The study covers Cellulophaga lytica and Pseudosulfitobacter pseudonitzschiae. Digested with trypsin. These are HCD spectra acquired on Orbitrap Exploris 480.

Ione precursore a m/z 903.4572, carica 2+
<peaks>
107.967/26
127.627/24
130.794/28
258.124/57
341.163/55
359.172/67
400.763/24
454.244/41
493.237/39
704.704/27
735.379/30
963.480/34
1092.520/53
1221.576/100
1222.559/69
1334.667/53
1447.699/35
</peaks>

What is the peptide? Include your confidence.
{"AWTLIEEVEELGGMTK": "very strong"}

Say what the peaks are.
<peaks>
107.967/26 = unassigned
127.627/24 = unassigned
130.794/28 = unassigned
258.124/57 = b2
341.163/55 = b3-H2O
359.172/67 = b3
400.763/24 = unassigned
454.244/41 = b4-H2O
493.237/39 = y5
704.704/27 = unassigned
735.379/30 = y7
963.480/34 = y9
1092.520/53 = y10
1221.576/100 = y11
1222.559/69 = unassigned
1334.667/53 = y12
1447.699/35 = unassigned
</peaks>

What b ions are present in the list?
b2 and b3.